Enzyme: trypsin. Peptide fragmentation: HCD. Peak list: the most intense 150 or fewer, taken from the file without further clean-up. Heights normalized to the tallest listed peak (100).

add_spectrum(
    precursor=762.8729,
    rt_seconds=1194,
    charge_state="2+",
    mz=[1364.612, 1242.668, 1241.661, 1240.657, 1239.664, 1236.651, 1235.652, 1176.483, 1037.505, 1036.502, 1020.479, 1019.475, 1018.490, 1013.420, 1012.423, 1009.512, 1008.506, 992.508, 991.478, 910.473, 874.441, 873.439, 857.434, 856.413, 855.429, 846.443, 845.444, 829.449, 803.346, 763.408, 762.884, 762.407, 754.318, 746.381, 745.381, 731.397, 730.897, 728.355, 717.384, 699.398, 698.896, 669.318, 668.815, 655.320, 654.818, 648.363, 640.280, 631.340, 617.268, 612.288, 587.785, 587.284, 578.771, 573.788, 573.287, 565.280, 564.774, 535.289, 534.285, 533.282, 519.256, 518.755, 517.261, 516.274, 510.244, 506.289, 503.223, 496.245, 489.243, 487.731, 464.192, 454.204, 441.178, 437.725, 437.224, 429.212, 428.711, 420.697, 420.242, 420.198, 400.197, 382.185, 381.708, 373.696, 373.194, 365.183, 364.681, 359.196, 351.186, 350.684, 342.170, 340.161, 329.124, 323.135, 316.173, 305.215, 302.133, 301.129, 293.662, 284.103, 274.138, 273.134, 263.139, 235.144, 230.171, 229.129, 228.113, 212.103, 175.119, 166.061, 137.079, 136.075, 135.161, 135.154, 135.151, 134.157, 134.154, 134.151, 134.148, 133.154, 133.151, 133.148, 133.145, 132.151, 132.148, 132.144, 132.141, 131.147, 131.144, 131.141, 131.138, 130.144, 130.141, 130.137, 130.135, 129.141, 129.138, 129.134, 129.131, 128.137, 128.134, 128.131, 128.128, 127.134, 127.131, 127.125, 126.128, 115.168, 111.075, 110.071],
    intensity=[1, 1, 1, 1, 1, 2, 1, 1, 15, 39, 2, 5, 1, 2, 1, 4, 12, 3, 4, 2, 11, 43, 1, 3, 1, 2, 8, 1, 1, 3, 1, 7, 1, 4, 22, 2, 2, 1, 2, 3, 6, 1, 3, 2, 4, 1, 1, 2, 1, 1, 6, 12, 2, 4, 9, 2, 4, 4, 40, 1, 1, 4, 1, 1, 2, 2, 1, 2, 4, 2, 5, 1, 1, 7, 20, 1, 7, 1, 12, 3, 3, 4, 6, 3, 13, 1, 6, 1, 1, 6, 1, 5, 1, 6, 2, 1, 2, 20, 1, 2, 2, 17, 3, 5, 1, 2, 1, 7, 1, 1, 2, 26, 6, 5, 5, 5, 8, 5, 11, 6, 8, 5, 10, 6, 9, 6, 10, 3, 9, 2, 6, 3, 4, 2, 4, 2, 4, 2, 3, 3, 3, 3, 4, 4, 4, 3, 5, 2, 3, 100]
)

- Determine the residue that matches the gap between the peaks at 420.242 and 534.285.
  The spacing of 114.043 matches asparagine (N), whose residue mass is 114.043.

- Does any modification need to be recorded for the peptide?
  Affirmative: a TMTpro tag on the N-terminus.

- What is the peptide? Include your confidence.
  [+304.2071]-DNPNQYHYVA
Conf.: firm, 99%

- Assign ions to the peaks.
  110.071: imm H
111.075: imm H iso1
126.128: tag reporter
127.125: tag reporter
127.131: tag reporter
127.134: tag reporter
128.128: tag reporter
128.131: tag reporter
128.134: tag reporter
128.137: tag reporter
129.131: tag reporter
129.134: tag reporter
129.138: tag reporter
129.141: tag reporter
130.135: tag reporter
130.137: tag reporter
130.141: tag reporter
130.144: tag reporter
131.138: tag reporter
131.141: tag reporter
131.144: tag reporter
131.147: tag reporter
132.141: tag reporter
132.144: tag reporter
132.148: tag reporter
132.151: tag reporter
133.145: tag reporter
133.148: tag reporter
133.151: tag reporter
133.154: tag reporter
134.148: tag reporter
134.151: tag reporter
134.154: tag reporter
134.157: tag reporter
135.151: tag reporter
135.154: tag reporter
135.161: tag reporter
136.075: imm Y
137.079: imm Y iso1
212.103: int NP
235.144: int YV-CO
263.139: int YV
273.134: int YH-CO
274.138: int YH-CO iso1
301.129: int YH
302.133: int YH iso1
305.215: tag ion
340.161: int PNQ
400.197: int HYV
420.242: b1
454.204: int NPNQ
464.192: int YHY
489.243: y4
503.223: int PNQY
506.289: a2
516.274: b2-H2O
517.261: b2-NH3
534.285: b2
535.289: b2 iso1
578.771: b7-NH3 2+
587.284: b7 2+
587.785: b7 2+ iso1
631.340: b3
640.280: int PNQYH
668.815: b8 2+
669.318: b8 2+ iso1
717.384: a4
728.355: b4-NH3
745.381: b4
746.381: b4 iso1
803.346: int PNQYHY
845.444: a5
846.443: a5 iso1
855.429: b5-H2O
856.413: b5-NH3
873.439: b5
874.441: b5 iso1
1008.506: a6
1009.512: a6 iso1
1018.490: b6-H2O
1019.475: b6-NH3
1020.479: b6-NH3 iso1
1036.502: b6
1037.505: b6 iso1

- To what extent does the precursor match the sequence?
  Calculated m/z 762.8737 implies an error of -1.1 ppm.

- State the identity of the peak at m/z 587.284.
  m/z 587.284 is identified as b7 2+, representing the first 7 residues (DNPNQYH), charge 2+.

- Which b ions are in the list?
  b1, b2, b3, b4, b5, b6, b7 and b8.